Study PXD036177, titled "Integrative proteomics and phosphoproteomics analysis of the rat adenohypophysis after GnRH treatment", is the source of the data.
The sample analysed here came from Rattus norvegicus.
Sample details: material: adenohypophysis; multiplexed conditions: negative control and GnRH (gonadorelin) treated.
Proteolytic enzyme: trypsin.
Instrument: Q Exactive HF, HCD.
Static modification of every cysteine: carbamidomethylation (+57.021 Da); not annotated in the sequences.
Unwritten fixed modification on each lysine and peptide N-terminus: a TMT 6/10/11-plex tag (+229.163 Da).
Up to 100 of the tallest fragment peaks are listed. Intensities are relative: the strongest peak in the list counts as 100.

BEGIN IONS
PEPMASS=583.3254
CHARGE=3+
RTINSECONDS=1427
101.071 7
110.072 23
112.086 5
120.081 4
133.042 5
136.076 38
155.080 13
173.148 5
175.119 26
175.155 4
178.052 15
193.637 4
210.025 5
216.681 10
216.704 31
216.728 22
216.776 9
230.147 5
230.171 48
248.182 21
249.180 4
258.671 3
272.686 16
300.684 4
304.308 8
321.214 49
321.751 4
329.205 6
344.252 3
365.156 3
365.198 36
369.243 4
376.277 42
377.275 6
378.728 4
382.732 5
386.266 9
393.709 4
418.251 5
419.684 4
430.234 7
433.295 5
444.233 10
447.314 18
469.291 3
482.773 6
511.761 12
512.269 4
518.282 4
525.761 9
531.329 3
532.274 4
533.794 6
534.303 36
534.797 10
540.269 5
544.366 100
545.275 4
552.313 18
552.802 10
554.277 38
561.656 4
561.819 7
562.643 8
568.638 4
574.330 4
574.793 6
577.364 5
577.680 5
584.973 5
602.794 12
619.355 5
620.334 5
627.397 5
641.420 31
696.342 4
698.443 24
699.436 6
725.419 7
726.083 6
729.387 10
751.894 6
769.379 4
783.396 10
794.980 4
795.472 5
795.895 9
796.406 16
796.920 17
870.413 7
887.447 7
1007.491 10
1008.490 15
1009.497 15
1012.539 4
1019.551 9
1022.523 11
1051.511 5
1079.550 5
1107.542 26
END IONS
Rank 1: RPMDGTYGPPAK - 0.99
Theoretical neutral mass: 1746.9493 Da
Precursor mass error: +2.9 ppm
Intensity explained: 48%
Cleavages seen: 9 of 11
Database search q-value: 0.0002
From protein: AT-rich interaction domain 1A (Arid1a, D4A3E3)
Measured neutral mass: 1746.954 Da
Residues whose order the peaks leave open: P2-D4
Ion assignments: Imm-R-NH3 at 112.09, Imm-Y at 136.08, internal GP at 155.08, b(1)++ at 193.64, whole tag at 230.17, y(3)++ at 272.69, y(4)++ at 321.21, b(4)++ at 365.20, y(1)+ at 376.28, b(1)+ at 386.27, b(5)++ at 393.71, b(6)++ at 444.23, y(2)+ at 447.31, b(7)++ at 525.76, y(3)+ at 544.37, b(8)-H2O++ at 545.28, b(8)++ at 554.28, b(9)++ at 602.79, y(4)+ at 641.42, y(5)+ at 698.44, b(4)+ at 729.39, b(5)-NH3+ at 769.38, b(6)+ at 887.45, a(8)+ at 1079.55, b(8)+ at 1107.54